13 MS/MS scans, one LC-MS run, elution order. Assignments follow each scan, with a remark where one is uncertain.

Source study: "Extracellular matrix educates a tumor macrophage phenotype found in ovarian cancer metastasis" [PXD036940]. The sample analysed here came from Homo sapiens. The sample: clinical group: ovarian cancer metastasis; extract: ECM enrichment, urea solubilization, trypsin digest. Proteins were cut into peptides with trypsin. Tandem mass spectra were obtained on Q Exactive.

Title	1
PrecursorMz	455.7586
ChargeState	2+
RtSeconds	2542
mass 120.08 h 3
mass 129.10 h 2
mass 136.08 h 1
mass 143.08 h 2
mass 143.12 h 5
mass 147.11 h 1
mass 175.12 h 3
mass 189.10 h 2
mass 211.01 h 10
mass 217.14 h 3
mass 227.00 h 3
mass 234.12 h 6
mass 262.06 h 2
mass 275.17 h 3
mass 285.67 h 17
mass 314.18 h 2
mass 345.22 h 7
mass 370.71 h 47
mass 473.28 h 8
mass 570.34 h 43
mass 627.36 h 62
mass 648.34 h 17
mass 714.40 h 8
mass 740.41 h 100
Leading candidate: GLP[+15.9949]GPP[+15.9949]GRK (75%)
Peak assignments: [(129.10, "y1-H2O"), (143.12, "a2"), (147.11, "y1"), (285.67, "y5^2"), (314.18, "y6^2"), (370.71, "y7^2"), (473.28, "y4"), (570.34, "y5"), (627.36, "y6"), (740.41, "y7")]

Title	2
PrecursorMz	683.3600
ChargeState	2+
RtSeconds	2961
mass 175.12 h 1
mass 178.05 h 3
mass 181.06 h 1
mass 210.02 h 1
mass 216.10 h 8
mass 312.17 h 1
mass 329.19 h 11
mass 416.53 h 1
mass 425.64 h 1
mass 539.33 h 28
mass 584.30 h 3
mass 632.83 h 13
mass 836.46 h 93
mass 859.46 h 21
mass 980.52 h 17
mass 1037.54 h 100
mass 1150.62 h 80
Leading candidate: SQLGGSPAEPIPGR (90%)
Peak assignments: [(175.12, "y1"), (216.10, "b2"), (312.17, "y3-NH3"), (329.19, "y3"), (539.33, "y5"), (836.46, "y8"), (980.52, "y10"), (1150.62, "y12")]

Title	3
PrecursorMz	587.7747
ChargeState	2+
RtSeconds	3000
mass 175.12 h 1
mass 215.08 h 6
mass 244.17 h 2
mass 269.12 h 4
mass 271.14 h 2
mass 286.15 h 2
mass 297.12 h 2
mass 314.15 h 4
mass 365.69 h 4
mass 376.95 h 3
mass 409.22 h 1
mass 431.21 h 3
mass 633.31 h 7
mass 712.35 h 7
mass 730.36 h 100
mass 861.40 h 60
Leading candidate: [+43.0058]-NGVMPSHFSR (80%)
Peak assignments: [(175.12, "y1"), (215.08, "b2"), (286.15, "a3"), (297.12, "b3-NH3"), (314.15, "b3"), (365.69, "y6^2"), (409.22, "y3"), (431.21, "y7^2"), (633.31, "y5"), (712.35, "y6-H2O"), (730.36, "y6"), (861.40, "y7")]

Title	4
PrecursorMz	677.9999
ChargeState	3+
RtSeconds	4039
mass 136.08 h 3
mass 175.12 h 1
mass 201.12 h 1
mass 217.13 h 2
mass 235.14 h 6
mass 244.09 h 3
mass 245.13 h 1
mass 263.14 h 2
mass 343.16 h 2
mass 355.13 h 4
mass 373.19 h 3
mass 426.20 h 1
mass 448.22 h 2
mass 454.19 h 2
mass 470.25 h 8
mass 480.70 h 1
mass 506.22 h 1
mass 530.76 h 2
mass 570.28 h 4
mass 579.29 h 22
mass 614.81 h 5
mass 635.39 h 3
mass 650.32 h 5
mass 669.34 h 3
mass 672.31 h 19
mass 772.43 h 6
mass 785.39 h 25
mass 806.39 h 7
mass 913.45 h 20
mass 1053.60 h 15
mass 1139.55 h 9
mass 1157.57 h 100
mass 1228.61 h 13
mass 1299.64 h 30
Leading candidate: YVQDQVAAPFQLSN[+0.9840]HTGR (98%)
Peak assignments: [(136.08, "Y immonium"), (175.12, "y1"), (201.12, "int LS"), (235.14, "a2"), (244.09, "int QD"), (245.13, "b2-H2O"), (263.14, "b2"), (343.16, "int VQD"), (373.19, "b3-H2O"), (448.22, "y8-H2O^2"), (470.25, "y4"), (530.76, "y9^2"), (579.29, "y10^2"), (614.81, "y11^2"), (650.32, "y12^2"), (672.31, "y6"), (785.39, "y7"), (913.45, "y8"), (1157.57, "y10"), (1228.61, "y11"), (1299.64, "y12")]

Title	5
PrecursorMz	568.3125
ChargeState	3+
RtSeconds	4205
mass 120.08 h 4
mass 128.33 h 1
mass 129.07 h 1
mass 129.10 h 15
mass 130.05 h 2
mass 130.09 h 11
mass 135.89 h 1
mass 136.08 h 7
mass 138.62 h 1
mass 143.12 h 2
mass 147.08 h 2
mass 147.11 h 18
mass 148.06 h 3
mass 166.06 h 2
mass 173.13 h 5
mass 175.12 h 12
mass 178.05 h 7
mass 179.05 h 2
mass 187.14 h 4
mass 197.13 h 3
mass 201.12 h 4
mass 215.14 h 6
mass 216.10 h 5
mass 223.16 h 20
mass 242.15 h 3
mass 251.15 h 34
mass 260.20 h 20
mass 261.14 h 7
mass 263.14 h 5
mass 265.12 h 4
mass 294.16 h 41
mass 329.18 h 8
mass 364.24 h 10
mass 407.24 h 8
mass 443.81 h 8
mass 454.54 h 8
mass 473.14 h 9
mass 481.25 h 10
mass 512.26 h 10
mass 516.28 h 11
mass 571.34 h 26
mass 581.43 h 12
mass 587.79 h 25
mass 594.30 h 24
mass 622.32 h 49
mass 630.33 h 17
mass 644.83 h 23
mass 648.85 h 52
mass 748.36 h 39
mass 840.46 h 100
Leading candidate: [+43.0058]-LHISQLQHENSILK (85%)
Peak assignments: [(129.10, "a1"), (130.09, "y1-NH3"), (147.11, "y1"), (173.13, "int IS-CO"), (187.14, "y3^2"), (201.12, "int IS"), (216.10, "int SQ"), (223.16, "int HI-CO"), (242.15, "int QL"), (251.15, "int HI"), (260.20, "y2"), (294.16, "b2"), (329.18, "int ISQ"), (407.24, "b3"), (516.28, "y13^3"), (648.85, "y11^2"), (840.46, "y7")]

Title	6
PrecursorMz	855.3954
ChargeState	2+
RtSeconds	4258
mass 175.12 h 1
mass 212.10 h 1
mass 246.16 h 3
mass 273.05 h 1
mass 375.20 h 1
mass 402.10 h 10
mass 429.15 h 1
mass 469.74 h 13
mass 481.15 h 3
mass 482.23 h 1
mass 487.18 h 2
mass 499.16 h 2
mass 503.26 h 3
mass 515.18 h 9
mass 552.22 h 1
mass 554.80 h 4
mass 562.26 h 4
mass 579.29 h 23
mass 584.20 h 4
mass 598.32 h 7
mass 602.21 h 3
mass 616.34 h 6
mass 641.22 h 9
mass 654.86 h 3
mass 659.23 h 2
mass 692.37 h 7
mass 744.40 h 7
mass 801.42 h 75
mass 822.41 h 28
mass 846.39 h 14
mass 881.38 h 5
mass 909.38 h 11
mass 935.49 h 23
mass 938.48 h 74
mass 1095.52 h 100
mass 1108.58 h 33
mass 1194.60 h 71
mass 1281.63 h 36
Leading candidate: C[+39.9949]EELSGLHGQLQEAR (75%)
Peak assignments: [(175.12, "y1"), (246.16, "y2"), (273.05, "b2"), (375.20, "y3"), (402.10, "b3"), (469.74, "y8^2"), (487.18, "a4"), (503.26, "y4"), (515.18, "b4"), (554.80, "y10^2"), (584.20, "b5-H2O"), (598.32, "y11^2"), (602.21, "b5"), (616.34, "y5"), (641.22, "b6-H2O"), (654.86, "y12^2"), (659.23, "b6"), (744.40, "y6"), (801.42, "y7"), (846.39, "precursor-H2O^2"), (881.38, "a8"), (909.38, "b8"), (938.48, "y8"), (1108.58, "y10")]

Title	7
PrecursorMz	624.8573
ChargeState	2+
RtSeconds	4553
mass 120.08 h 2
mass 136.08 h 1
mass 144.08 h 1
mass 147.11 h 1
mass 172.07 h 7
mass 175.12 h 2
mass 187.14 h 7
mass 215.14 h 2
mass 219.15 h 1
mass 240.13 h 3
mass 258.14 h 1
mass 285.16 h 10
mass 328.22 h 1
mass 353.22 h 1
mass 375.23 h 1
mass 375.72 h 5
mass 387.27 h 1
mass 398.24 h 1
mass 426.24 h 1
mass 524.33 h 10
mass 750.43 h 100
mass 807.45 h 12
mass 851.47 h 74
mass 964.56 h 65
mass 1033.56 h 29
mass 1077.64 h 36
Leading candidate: [+43.0058]-QLLTPEHVLR (85%)
Peak assignments: [(144.08, "a1"), (172.07, "b1"), (175.12, "y1"), (187.14, "int LT-CO"), (215.14, "int LT"), (285.16, "b2"), (328.22, "int LLT"), (375.72, "y6^2"), (387.27, "y3"), (398.24, "b3"), (426.24, "y7^2"), (524.33, "y4"), (750.43, "y6"), (851.47, "y7"), (964.56, "y8"), (1077.64, "y9")]

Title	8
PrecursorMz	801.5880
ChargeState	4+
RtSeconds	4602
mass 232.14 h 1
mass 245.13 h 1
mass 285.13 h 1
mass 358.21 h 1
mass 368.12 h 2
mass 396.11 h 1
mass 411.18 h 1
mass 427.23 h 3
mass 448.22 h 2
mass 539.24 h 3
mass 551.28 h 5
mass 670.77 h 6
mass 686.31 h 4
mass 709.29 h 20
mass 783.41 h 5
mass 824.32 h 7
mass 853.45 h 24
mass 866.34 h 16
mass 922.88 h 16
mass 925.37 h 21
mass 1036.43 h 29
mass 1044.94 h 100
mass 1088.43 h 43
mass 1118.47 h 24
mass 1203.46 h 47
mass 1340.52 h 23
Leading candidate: GGNSNGALC[+57.0215]HFPFLYNNHN[+0.9840]YTDC[+57.0215]TSEGR (90%)
Peak assignments: [(232.14, "y2"), (245.13, "int FP"), (285.13, "int HF"), (358.21, "int PFL"), (411.18, "int LC[+57.0215]H"), (448.22, "y4"), (670.77, "y11^2"), (709.29, "y6"), (824.32, "y7"), (866.34, "y14^2"), (922.88, "y15^2"), (925.37, "y8"), (1036.43, "y17-NH3^2"), (1044.94, "y17^2"), (1088.43, "y9"), (1118.47, "y18^2"), (1203.46, "y10"), (1340.52, "y11")]

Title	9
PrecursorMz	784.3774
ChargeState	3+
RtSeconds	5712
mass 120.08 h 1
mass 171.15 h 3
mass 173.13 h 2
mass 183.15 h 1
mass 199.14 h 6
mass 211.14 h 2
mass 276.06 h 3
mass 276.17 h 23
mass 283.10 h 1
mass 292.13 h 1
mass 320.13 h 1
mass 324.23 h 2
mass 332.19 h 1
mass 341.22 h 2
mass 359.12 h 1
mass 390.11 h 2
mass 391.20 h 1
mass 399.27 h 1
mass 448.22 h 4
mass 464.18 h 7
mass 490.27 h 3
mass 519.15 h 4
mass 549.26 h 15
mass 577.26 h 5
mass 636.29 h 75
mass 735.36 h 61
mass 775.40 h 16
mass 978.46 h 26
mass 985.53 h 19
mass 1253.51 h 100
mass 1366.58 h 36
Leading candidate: VVISGFGDPLIC[+57.0215]DN[+0.9840]QVSTGDTR (55%); VVISGFGDPLIC[+57.0215]DNQ[+0.9840]VSTGDTR (45%)
Localization is not certain.
Peak assignments, taking the likeliest candidate: [(120.08, "F immonium"), (171.15, "a2"), (183.15, "int PL-CO"), (199.14, "b2"), (211.14, "int PL"), (276.06, "int C[+57.0215]D"), (276.17, "y2"), (292.13, "int SGF"), (320.13, "int FGD"), (324.23, "int PLI"), (391.20, "y3"), (448.22, "y4"), (519.15, "int C[+57.0215]DN[+0.9840]Q"), (549.26, "y5"), (636.29, "y6"), (735.36, "y7"), (775.40, "b8"), (978.46, "y9"), (985.53, "b10"), (1253.51, "y11"), (1366.58, "y12")]

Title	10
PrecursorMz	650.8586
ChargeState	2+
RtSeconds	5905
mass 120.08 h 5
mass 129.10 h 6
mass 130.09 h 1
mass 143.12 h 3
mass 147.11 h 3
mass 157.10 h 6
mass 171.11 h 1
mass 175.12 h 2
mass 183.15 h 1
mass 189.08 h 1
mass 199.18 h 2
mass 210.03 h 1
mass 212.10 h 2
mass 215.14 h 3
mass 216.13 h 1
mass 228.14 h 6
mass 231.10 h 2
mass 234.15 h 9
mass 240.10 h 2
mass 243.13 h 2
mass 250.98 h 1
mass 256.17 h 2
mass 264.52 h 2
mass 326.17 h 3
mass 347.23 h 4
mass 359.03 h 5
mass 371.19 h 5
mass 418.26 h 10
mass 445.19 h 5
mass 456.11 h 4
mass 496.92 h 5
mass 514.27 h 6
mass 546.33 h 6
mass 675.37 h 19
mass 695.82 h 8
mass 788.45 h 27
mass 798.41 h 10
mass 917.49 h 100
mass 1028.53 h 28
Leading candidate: GVVQELQ[+0.9840]QAISK (95%)
Peak assignments: [(129.10, "a2"), (130.09, "y1-NH3"), (147.11, "y1"), (157.10, "b2"), (215.14, "int EL-CO"), (216.13, "y2-H2O"), (228.14, "int VQ"), (234.15, "y2"), (243.13, "int EL"), (256.17, "b3"), (347.23, "y3"), (371.19, "int QEL"), (418.26, "y4"), (514.27, "y9-H2O^2"), (546.33, "y5"), (675.37, "y6"), (788.45, "y7"), (917.49, "y8"), (1028.53, "y9-NH3")]

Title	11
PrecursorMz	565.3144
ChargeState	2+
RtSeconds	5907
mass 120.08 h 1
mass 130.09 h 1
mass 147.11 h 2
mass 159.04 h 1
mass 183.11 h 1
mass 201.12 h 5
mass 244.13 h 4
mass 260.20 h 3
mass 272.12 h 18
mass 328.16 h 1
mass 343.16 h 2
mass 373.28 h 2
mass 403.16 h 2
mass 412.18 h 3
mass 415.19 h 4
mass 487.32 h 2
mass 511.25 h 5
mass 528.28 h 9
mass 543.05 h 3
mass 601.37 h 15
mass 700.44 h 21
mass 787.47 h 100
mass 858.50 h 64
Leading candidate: [+43.0058]-DLASVNNLLK (85%)
Peak assignments: [(130.09, "y1-NH3"), (147.11, "y1"), (159.04, "b1"), (244.13, "a2"), (260.20, "y2"), (272.12, "b2"), (328.16, "int VNN"), (343.16, "b3"), (373.28, "y3"), (412.18, "b4-H2O"), (415.19, "int SVNN"), (487.32, "y4"), (511.25, "b5-H2O"), (601.37, "y5"), (700.44, "y6"), (787.47, "y7"), (858.50, "y8")]

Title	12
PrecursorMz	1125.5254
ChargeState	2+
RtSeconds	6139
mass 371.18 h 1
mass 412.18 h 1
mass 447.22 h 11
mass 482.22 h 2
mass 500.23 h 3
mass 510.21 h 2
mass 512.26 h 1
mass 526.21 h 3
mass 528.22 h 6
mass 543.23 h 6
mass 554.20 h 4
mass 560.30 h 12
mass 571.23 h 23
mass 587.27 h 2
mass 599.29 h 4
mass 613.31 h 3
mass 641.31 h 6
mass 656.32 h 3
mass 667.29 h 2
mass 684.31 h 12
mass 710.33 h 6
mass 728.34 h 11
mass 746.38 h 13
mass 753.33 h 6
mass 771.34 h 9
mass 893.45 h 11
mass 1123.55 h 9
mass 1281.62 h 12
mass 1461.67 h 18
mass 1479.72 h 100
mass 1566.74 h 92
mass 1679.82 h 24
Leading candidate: [+43.0058]-EGFGHLSPTGTTEFWLGNEK (35%)
Peak assignments: [(447.22, "y4"), (543.23, "a5"), (560.30, "y5"), (571.23, "b5"), (587.27, "int PTGTTE"), (641.31, "y11^2"), (656.32, "a6"), (684.31, "b6"), (746.38, "y6"), (753.33, "b7-H2O"), (771.34, "b7"), (893.45, "y7"), (1123.55, "y9"), (1281.62, "y11"), (1479.72, "y13"), (1566.74, "y14"), (1679.82, "y15")]

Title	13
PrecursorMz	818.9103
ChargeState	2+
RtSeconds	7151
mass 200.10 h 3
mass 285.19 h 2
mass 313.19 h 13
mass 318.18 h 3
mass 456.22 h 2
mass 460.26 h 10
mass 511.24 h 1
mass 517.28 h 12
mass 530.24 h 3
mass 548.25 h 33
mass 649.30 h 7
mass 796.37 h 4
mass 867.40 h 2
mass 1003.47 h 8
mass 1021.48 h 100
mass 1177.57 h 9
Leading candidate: [+43.0058]-GVLFGVPGAFTPGC[+57.0215]SK (90%)
Peak assignments: [(200.10, "b2"), (285.19, "a3"), (313.19, "b3"), (318.18, "int LFG"), (460.26, "b4"), (511.24, "y10^2"), (517.28, "b5"), (530.24, "y5-H2O"), (548.25, "y5"), (649.30, "y6"), (796.37, "y7"), (867.40, "y8"), (1003.47, "y10-H2O"), (1021.48, "y10"), (1177.57, "y12")]